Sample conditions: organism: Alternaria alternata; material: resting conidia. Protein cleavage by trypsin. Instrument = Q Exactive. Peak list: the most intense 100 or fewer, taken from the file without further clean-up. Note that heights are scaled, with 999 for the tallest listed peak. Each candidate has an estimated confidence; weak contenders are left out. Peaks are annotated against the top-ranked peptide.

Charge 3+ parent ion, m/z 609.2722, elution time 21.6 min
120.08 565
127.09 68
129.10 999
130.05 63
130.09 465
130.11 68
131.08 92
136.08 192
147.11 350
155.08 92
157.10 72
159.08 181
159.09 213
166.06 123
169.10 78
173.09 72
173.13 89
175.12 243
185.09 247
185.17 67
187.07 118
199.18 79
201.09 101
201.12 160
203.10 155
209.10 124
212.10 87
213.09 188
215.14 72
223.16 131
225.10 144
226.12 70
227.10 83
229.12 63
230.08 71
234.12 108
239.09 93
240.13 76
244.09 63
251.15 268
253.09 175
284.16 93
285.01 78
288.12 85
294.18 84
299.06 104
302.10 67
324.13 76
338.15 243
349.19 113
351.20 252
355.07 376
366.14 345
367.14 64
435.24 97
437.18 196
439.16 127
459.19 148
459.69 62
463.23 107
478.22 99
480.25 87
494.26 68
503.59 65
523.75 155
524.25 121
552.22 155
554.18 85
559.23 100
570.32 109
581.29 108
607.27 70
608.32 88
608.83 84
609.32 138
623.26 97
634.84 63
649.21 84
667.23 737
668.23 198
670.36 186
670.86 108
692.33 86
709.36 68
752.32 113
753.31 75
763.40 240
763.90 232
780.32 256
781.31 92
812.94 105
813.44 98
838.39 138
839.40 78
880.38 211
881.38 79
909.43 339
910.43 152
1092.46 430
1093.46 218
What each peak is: 120.08 = immonium F, 129.10 = y1-H2O, 130.09 = y1-NH3, 130.11 = y1-H2O isotope, 147.11 = y1, 201.09 = a2, 288.12 = int. TEG, 294.18 = y2, 302.10 = int. ADD, 338.15 = a3, 351.20 = y3, 366.14 = b3, 367.14 = b3 isotope, 437.18 = b4, 439.16 = int. DHAD, 459.19 = b8^2+, 459.69 = b8^2+ isotope, 480.25 = y4, 523.75 = y9^2+, 524.25 = y9^2+ isotope, 559.23 = b10^2+, 581.29 = y5, 623.26 = b11^2+, 649.21 = b6-H2O, 667.23 = b6, 668.23 = b6 isotope, 692.33 = y6-NH3, 709.36 = y6, 780.32 = b7, 781.31 = b7 isotope, 838.39 = y7, 839.40 = y7 isotope, 909.43 = y8, 910.43 = y8 isotope
Call: [Acetyl]-ADHADDLHAEQTEGFK (confidence 99%)
Modified residues: acetylation on the N-terminus | Theoretical neutral mass: 1824.7915 Da | Precursor mass error: +1.8 ppm | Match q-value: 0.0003 | From protein: Rho GDP-dissociation inhibitor (AA0117_g6507, A0A177DKV5) | Position in protein: 2-17 | Order not fixed by the main ion series: A1-H3